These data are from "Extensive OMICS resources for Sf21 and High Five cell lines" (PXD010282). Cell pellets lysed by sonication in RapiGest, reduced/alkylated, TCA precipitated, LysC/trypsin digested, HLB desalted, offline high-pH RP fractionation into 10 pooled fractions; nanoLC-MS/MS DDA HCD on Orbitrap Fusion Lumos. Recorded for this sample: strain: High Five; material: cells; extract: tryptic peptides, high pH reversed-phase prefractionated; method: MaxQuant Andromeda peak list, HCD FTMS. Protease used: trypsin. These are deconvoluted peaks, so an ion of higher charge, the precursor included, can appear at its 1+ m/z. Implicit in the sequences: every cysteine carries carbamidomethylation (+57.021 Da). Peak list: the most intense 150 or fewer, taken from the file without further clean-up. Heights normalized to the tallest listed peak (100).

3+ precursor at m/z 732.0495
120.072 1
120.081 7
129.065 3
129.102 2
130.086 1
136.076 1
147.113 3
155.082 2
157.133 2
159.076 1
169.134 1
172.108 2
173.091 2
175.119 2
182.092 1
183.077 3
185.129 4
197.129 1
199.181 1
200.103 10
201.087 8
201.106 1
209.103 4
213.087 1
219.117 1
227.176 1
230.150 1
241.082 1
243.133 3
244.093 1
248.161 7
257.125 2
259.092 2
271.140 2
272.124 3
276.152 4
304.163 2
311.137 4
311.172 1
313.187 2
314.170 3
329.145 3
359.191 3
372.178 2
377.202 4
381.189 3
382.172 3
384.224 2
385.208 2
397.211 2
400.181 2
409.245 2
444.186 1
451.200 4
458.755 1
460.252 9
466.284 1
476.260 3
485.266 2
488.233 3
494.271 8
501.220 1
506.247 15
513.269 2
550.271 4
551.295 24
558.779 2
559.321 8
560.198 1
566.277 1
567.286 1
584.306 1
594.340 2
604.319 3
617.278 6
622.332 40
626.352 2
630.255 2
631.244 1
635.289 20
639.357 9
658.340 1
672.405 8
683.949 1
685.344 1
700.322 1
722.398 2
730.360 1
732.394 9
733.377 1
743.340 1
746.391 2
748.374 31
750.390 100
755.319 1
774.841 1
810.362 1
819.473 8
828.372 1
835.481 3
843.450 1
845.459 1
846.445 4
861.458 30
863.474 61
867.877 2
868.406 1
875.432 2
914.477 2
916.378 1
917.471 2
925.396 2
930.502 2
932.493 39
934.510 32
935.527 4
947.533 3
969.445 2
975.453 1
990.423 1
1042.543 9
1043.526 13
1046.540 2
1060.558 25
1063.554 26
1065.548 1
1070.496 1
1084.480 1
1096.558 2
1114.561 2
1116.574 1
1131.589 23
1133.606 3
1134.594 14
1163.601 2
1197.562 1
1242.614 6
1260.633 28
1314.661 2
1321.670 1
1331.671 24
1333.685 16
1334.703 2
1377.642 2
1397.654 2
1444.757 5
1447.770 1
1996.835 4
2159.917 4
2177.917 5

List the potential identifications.
HAATLGAQLAEAQALLEEETK
Confidence: 99%

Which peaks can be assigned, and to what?
129.065 → GA internal
129.102 → y1-18
130.086 → y1-17
147.113 → y1
155.082 → AT-18 internal
157.133 → LA-28 internal
172.108 → AQ-28 internal
173.091 → AT internal
182.092 → b4-18^2
183.077 → AE-18 internal
185.129 → LA internal
199.181 → LL-28 internal
200.103 → AQ internal
201.087 → AE internal
201.106 → AQ internal iso1
209.103 → b2
227.176 → LL internal
230.150 → y2-18
241.082 → EE-18 internal
243.133 → LE internal
248.161 → y2
257.125 → GAQ internal
259.092 → EE internal
271.140 → AQA internal
272.124 → AEA internal
276.152 → b6^2
311.137 → EAQ-18 internal
313.187 → AQL internal
314.170 → LAE internal
329.145 → EAQ internal
359.191 → y3-18
372.178 → LEE internal
377.202 → y3
381.189 → b4
384.224 → AQLA internal
385.208 → LAEA internal
400.181 → AEAQ internal
458.755 → b10-18^2
476.260 → b5-18
488.233 → y4-18
494.271 → b5
501.220 → LEEE internal
506.247 → y4
551.295 → b6
594.340 → a7
604.319 → b7-18
617.278 → y5-18
622.332 → b7
635.289 → y5
658.340 → b14-18^2
722.398 → a8
730.360 → y6-18
748.374 → y6
750.390 → b8
835.481 → a9
843.450 → y7-18
845.459 → b9-18
846.445 → b9-17
861.458 → y7
863.474 → b9
914.477 → y8-18
932.493 → y8
934.510 → b10
1042.543 → y9-18
1043.526 → y9-17
1060.558 → y9
1063.554 → b11
1114.561 → y10-17
1116.574 → b12-18
1131.589 → y10
1134.594 → b12
1242.614 → y11-18
1260.633 → y11
1331.671 → y12
1333.685 → b14
1444.757 → y13

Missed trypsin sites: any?
Count: 0.

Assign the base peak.
The ion observed at m/z 750.390 is b8. It represents the first 8 residues (HAATLGAQ), charge 1+.

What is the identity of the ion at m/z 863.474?
m/z 863.474 is b9: the first 9 residues (HAATLGAQL), charge 1+.

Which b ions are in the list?
b2, b4, b5, b6, b7, b8, b9, b10, b11, b12 and b14.